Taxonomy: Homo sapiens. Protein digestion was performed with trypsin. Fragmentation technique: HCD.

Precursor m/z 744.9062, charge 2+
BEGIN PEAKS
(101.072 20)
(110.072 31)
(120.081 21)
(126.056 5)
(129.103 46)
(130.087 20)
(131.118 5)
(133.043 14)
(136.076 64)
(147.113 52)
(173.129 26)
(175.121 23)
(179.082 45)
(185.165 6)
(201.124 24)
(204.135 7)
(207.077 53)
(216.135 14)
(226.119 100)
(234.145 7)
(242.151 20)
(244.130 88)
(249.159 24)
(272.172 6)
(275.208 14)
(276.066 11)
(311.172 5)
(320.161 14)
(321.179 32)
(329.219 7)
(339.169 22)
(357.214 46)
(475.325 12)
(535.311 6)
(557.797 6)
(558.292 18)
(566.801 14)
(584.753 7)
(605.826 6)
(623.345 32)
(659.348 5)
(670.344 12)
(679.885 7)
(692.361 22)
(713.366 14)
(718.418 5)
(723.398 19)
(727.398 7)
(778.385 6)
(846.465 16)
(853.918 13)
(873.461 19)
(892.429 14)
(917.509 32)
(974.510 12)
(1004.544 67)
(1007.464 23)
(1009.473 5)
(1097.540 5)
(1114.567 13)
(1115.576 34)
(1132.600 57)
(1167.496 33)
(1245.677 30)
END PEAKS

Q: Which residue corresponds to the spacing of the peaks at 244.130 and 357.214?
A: The two peaks differ by 113.084; this matches leucine or isoleucine (L/I), residue mass 113.084.

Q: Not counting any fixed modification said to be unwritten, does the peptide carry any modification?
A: Yes, it is modified: carbamylation on the N-terminus.

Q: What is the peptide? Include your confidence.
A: [Carbamyl]-SIIQSAQQDSIKK - 99%

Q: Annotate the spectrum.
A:
m/z 101.072: immonium Q
m/z 129.103: y1-H2O+
m/z 130.087: y1-NH3+
m/z 147.113: y1+
m/z 173.129: internal SI-CO
m/z 201.124: internal SI
m/z 216.135: a2+
m/z 226.119: b2-H2O+
m/z 242.151: internal IQ
m/z 244.130: b2+
m/z 275.208: y2+
m/z 329.219: a3+
m/z 357.214: b3+
m/z 475.325: y4+
m/z 557.797: y10-H2O++
m/z 558.292: y10-NH3++
m/z 566.801: y10++
m/z 623.345: y11++
m/z 679.885: y12++
m/z 718.418: y6+
m/z 846.465: y7+
m/z 917.509: y8+
m/z 1004.544: y9+
m/z 1115.576: y10-NH3+
m/z 1132.600: y10+
m/z 1245.677: y11+

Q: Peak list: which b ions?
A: b2 and b3.

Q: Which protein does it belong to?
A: Stalled ribosome sensor GCN1 (GCN1, Q92616), residues 777 to 789.

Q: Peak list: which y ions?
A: y1, y2, y4, y6, y7, y8, y9, y10, y11 and y12.